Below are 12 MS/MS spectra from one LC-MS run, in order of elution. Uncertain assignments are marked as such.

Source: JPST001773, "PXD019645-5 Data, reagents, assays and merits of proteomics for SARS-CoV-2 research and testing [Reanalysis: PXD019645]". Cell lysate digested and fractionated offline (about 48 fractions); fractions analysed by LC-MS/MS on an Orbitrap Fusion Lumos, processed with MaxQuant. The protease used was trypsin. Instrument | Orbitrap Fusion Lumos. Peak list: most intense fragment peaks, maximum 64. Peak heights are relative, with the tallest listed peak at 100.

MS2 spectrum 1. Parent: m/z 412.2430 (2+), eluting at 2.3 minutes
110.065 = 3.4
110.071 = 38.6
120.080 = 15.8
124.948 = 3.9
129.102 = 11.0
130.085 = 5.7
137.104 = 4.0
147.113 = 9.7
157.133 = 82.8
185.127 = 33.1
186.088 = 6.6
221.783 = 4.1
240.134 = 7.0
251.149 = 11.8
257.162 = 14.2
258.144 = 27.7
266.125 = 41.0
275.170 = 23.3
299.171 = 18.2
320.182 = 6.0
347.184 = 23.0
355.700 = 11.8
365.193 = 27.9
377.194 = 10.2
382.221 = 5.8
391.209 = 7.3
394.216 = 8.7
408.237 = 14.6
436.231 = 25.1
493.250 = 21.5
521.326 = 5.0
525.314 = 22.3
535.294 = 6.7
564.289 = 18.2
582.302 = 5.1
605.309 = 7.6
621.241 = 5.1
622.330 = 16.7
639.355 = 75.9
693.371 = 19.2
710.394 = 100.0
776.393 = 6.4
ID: LANLHQK (prob. 0.95)
Precursor mass error: +0.3 ppm | Cleavages seen: 5 of 6 | Measured neutral mass: 822.471 Da | Residues the ladder does not order: L4-H5
Identified fragments: Imm-H (110.071); y1-H2O (129.102); y1-NH3 (130.085); y1 (147.113); a2 (157.133); b2 (185.127); int AN (186.088); int LH (251.149); y2-H2O (257.162); y2-NH3 (258.144); int HQ (266.125); y2 (275.170); b3 (299.171); y5^2 (320.182); y6-NH3^2 (347.184); y6^2 (355.700); int NLH (365.193); y3-H2O (394.216); int ANLH (436.231); int NLHQ (493.250); y4 (525.314); y5-NH3 (622.330); y5 (639.355); y6-NH3 (693.371); y6 (710.394)

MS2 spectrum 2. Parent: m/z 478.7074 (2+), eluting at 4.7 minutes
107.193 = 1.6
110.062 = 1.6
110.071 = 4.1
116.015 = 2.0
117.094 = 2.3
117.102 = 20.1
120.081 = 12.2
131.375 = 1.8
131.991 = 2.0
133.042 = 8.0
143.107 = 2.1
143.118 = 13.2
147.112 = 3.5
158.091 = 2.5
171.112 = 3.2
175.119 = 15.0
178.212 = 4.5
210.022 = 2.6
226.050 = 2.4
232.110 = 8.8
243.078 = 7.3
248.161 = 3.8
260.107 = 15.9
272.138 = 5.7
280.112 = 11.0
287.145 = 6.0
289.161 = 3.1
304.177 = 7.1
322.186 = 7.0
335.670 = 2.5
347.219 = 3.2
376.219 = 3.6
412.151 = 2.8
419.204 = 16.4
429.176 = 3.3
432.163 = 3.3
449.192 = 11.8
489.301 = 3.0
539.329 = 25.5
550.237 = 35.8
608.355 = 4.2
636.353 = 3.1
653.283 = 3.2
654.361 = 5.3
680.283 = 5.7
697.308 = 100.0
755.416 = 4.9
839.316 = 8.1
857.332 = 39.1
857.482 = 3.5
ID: VC(cam)FTC(cam)NR (prob. 0.99)
Precursor mass error: -0.2 ppm | Cleavages seen: 6 of 6 | Measured neutral mass: 955.400 Da | Residues the ladder does not order: none
Identified fragments: Imm-F (120.081); Imm-C(cam) (133.042); y1-NH3 (158.091); y1 (175.119); a2 (232.110); b2 (260.107); y2-NH3 (272.138); y2 (289.161); y6^2 (429.176); y3-NH3 (432.163); y3 (449.192); y4 (550.237); y5-NH3 (680.283); y5 (697.308); y6-H2O (839.316); y6 (857.332)

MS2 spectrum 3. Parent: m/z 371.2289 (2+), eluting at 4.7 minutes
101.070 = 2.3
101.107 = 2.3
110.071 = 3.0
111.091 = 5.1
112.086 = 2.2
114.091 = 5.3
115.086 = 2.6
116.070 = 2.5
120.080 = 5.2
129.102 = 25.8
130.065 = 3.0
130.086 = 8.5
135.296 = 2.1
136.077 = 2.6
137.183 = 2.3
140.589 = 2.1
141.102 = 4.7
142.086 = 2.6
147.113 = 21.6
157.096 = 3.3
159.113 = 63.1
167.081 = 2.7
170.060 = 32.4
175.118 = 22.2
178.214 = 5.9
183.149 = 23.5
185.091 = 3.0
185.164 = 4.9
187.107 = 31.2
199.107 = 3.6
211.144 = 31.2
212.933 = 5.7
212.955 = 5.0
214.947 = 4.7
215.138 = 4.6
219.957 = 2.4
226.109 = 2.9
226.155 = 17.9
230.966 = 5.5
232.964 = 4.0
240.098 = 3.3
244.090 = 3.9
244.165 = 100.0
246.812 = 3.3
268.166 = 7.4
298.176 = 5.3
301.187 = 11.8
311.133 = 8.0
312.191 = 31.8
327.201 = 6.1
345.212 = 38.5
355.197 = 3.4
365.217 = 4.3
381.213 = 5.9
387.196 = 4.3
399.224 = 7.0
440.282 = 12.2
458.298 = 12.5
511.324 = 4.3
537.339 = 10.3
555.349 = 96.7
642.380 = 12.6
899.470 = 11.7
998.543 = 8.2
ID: VSPLTPK (prob. 0.99)
Precursor mass error: +0.0 ppm | Cleavages seen: 6 of 6 | Measured neutral mass: 740.443 Da | Residues the ladder does not order: none
Identified fragments: Imm-K (101.107); y1-H2O (129.102); y1-NH3 (130.086); y1 (147.113); int SP-CO (157.096); a2 (159.113); int SP-H2O (167.081); int PL-CO (183.149); int SP (185.091); b2 (187.107); int TP (199.107); int PL (211.144); int LT (215.138); y2-H2O (226.155); y2 (244.165); int SPL (298.176); int PLT (312.191); y3-H2O (327.201); y3 (345.212); int SPLT (399.224); y4-H2O (440.282); y4 (458.298); y5-H2O (537.339); y5 (555.349); y6 (642.380)

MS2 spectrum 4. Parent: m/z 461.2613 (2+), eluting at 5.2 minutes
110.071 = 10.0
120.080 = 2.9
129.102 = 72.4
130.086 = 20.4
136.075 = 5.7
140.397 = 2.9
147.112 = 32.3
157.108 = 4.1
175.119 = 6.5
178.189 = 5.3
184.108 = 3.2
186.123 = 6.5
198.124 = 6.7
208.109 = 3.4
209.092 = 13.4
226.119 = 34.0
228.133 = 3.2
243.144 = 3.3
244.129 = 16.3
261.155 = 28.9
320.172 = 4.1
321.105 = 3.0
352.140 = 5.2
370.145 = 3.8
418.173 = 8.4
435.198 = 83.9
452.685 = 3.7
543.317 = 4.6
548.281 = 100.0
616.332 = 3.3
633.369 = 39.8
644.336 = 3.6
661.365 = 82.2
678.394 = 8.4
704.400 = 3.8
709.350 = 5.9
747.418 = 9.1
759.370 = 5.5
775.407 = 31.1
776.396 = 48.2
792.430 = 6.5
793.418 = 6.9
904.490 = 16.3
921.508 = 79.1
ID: RYDLLNK (prob. 0.99)
Precursor mass error: +0.1 ppm | Cleavages seen: 5 of 6 | Measured neutral mass: 920.508 Da | Residues the ladder does not order: R1-Y2
Identified fragments: y1-H2O (129.102); y1-NH3 (130.086); Imm-Y (136.075); y1 (147.112); int LN (228.133); y2-H2O (243.144); y2-NH3 (244.129); y2 (261.155); b2 (320.172); b3-NH3 (418.173); b3 (435.198); b4 (548.281); a5 (633.369); b5-NH3 (644.336); b5 (661.365); a6 (747.418); b6 (775.407); precursor (921.508)

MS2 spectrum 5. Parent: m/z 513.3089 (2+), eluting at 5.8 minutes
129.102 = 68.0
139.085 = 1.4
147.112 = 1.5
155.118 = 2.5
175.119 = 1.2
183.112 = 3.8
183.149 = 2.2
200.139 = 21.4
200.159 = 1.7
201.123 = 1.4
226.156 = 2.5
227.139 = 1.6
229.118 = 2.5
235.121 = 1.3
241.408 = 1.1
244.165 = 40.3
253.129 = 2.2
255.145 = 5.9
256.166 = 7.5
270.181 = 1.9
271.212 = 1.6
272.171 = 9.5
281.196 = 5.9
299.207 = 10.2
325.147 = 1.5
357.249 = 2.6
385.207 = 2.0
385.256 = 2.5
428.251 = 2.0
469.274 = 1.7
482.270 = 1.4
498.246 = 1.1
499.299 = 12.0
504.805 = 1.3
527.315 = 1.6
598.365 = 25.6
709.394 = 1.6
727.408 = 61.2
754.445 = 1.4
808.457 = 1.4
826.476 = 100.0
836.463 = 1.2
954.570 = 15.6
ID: AKVEVNIPR (prob. 0.99)
Precursor mass error: +0.3 ppm | Cleavages seen: 8 of 8 | Measured neutral mass: 1024.603 Da | Residues the ladder does not order: none
Identified fragments: y1 (175.119); b2-NH3 (183.112); b2 (200.139); int VE-CO (201.123); int VE (229.118); y2-NH3 (255.145); a3 (271.212); y2 (272.171); b3-H2O (281.196); b3 (299.207); y3 (385.256); b4 (428.251); y8-NH3^2 (469.274); y4-NH3 (482.270); y4 (499.299); b5 (527.315); y5 (598.365); y6-H2O (709.394); y6 (727.408); b7 (754.445); y7 (826.476); y8 (954.570)

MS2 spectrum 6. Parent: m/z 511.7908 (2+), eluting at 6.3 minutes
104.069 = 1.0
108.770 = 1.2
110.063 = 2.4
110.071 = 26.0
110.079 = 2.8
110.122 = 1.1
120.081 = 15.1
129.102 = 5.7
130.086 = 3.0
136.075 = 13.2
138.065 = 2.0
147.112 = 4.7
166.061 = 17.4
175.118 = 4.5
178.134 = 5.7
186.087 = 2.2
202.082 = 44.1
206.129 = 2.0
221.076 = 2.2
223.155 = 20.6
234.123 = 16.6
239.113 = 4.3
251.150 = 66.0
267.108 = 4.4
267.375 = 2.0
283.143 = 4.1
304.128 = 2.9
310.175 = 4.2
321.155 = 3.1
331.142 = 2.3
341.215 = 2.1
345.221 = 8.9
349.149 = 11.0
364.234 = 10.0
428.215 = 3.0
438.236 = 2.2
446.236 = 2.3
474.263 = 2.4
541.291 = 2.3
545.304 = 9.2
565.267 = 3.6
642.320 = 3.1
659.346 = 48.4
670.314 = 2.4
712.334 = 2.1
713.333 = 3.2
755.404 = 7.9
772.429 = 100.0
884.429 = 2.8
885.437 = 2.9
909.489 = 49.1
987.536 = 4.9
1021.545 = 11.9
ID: LHLNAELGR (prob. 0.99)
Precursor mass error: +0.2 ppm | Cleavages seen: 7 of 8 | Measured neutral mass: 1021.567 Da | Residues the ladder does not order: L7-G8
Identified fragments: Imm-H (110.071); y1 (175.118); int NA (186.087); a2 (223.155); b2 (251.150); y3 (345.221); b3 (364.234); int LNAE (428.215); y4 (474.263); y5 (545.304); y6-NH3 (642.320); y6 (659.346); y7-NH3 (755.404); y7 (772.429); y8 (909.489)

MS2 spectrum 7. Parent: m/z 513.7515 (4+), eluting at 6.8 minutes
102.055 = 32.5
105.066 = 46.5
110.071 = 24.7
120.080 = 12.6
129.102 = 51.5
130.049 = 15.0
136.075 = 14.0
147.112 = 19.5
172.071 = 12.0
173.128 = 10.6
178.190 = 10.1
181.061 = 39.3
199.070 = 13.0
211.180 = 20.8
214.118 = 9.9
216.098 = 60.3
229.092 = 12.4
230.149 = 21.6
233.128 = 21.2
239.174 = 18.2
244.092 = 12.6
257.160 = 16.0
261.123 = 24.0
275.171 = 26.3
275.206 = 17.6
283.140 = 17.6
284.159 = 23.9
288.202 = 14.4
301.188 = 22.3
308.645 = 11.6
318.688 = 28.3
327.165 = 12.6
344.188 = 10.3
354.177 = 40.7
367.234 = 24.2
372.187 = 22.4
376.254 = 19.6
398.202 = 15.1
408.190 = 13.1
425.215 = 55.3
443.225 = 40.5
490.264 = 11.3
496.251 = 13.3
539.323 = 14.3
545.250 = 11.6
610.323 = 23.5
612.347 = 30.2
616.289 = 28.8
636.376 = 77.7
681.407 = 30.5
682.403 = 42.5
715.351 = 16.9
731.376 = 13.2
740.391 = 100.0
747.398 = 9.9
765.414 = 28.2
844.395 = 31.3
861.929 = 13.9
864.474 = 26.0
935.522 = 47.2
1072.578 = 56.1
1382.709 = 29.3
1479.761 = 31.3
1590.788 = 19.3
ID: SQNGGEPYFHAVEPYTKK (prob. 0.99)
Precursor mass error: +1.0 ppm | Cleavages seen: 14 of 17 | Measured neutral mass: 2050.977 Da | Residues the ladder does not order: S1-Q2, G4-E6
Identified fragments: Imm-E (102.055); Imm-H (110.071); Imm-F (120.080); y1-H2O (129.102); Imm-Y (136.075); y1 (147.112); int NG (172.071); b2-NH3 (199.070); b2 (216.098); int NGG (229.092); int TK (230.149); int PY-CO (233.128); int GGE (244.092); int PY (261.123); y2 (275.206); y5^2 (318.688); y3 (376.254); int PYF (408.190); int PYTK (490.264); y4 (539.323); int PYFH (545.250); y10^2 (610.323); int PYFHA (616.289); y5 (636.376); int PYFHAV (715.351); y12-H2O^2 (731.376); y12^2 (740.391); y6-H2O (747.398); y6 (765.414); y15^2 (861.929); y7 (864.474); y8 (935.522); y9 (1072.578); y11 (1382.709); y12 (1479.761); y13-H2O (1590.788)

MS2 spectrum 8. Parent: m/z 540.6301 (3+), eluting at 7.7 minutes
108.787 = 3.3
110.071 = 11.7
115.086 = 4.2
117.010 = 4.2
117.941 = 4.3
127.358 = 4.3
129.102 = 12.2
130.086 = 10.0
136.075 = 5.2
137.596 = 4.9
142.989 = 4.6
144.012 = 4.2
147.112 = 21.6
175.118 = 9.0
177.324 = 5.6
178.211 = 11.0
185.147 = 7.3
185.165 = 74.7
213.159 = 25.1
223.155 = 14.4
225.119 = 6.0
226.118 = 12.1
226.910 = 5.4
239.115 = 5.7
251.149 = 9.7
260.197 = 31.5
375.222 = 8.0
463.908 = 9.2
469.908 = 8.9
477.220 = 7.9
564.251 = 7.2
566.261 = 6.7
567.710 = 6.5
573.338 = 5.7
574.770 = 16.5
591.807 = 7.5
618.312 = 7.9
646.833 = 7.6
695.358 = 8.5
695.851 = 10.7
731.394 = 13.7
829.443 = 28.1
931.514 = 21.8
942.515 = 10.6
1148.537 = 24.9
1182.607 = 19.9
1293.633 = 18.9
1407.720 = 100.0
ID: IVPQNHSLLENDLK (prob. 0.99)
Precursor mass error: +0.4 ppm | Cleavages seen: 8 of 13 | Measured neutral mass: 1618.868 Da | Residues the ladder does not order: I1-V2, P3-Q4, N5-H6, S7-L8, E10-N11
Identified fragments: Imm-H (110.071); y1-H2O (129.102); y1-NH3 (130.086); y1 (147.112); a2 (185.165); b2 (213.159); int PQ (226.118); y2 (260.197); y3 (375.222); y12^3 (469.908); int PQNH (477.220); int PQNHS (564.251); y10^2 (591.807); y5 (618.312); y11-H2O^2 (646.833); y12-H2O^2 (695.358); y12-NH3^2 (695.851); y6 (731.394); y8 (931.514); y10 (1182.607); y11-NH3 (1293.633); y12 (1407.720)

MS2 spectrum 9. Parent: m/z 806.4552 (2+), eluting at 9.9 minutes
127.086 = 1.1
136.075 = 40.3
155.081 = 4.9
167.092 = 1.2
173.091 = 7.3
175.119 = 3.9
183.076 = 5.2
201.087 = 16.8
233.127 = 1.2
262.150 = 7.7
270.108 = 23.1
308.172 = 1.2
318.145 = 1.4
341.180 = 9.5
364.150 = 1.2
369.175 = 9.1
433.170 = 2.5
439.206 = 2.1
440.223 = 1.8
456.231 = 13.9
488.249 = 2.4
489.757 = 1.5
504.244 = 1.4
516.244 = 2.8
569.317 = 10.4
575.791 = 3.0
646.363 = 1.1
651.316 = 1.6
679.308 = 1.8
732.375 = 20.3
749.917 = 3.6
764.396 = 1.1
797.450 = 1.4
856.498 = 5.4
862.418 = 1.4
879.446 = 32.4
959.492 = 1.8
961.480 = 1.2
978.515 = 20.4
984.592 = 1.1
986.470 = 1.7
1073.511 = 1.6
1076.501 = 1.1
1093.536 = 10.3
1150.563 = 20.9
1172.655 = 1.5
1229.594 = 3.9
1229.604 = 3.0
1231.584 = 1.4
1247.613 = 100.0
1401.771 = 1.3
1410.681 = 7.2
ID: LPQTGMKPLPVFQR (prob. 0.90)
Precursor mass error: -0.5 ppm | Cleavages seen: 7 of 13 | Measured neutral mass: 1610.896 Da | Residues the ladder does not order: Q3-T4, G5-M6, P8-L9, P10-Q13
Identified fragments: y1 (175.119); y5 (646.363); y13^2 (749.917); precursor-H2O^2 (797.450); y7 (856.498); y8 (984.592); y10 (1172.655); y12 (1401.771)

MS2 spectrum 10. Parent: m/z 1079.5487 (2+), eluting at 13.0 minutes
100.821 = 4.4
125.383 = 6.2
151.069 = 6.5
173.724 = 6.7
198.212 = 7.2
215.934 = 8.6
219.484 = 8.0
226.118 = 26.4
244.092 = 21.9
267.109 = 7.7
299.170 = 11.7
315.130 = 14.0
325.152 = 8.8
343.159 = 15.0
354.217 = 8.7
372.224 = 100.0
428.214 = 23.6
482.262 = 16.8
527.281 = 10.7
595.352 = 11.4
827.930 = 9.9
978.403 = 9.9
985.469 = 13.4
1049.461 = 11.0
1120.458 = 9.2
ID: LANEVLLENIC(cam)AM(ox)EGLPQK (prob. 0.90)
Precursor mass error: +0.9 ppm | Cleavages seen: 5 of 18 | Measured neutral mass: 2157.083 Da | Residues the ladder does not order: L1-N3, L6-I10, C11-L16, P17-K19
Identified fragments: int PQ (226.118); int NE (244.092); b3 (299.170); int ANE (315.130); int NEV-H2O (325.152); int NEV (343.159); y3 (372.224); b4 (428.214); b5 (527.281); y9-CH4SO (985.469); y9 (1049.461)

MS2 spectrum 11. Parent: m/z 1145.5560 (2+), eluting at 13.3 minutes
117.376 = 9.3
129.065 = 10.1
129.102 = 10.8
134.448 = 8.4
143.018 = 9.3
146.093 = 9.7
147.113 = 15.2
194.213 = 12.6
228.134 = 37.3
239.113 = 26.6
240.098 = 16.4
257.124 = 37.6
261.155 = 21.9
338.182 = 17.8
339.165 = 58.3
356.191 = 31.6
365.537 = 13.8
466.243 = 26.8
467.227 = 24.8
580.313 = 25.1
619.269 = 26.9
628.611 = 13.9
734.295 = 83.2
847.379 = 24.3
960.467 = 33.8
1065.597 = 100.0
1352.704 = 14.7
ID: QQVQLLAEM(ox)C(cam)ILIDENDNK (prob. 0.90)
Precursor mass error: -0.3 ppm | Cleavages seen: 8 of 18 | Measured neutral mass: 2289.097 Da | Residues the ladder does not order: Q4-I11, E15-D17
Identified fragments: y1-H2O (129.102); y1 (147.113); int QV (228.134); b2-H2O (239.113); b2-NH3 (240.098); b2 (257.124); y2 (261.155); b3-H2O (338.182); b3-NH3 (339.165); b3 (356.191); b4-H2O (466.243); b4-NH3 (467.227); b5-NH3 (580.313); y5 (619.269); y6 (734.295); y7 (847.379); y8 (960.467)

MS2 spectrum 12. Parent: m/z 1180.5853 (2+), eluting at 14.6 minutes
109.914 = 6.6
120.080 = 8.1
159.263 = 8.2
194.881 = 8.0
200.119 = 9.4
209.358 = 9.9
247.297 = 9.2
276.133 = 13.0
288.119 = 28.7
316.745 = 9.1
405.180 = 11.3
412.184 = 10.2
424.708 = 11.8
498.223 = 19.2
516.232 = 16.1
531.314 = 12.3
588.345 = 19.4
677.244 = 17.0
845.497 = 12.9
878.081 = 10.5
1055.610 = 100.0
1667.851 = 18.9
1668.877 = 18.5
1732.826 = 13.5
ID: DLSEALPETSM(ox)DPITGVGVVASR (prob. 0.60)
Measured neutral mass: 2359.156 Da
Identified fragments: int SEA (288.119); b5-H2O (498.223); b5 (516.232); y6 (588.345); int PETSM(ox)D (677.244); y9 (845.497); y11 (1055.610); y17-CH4SO (1667.851)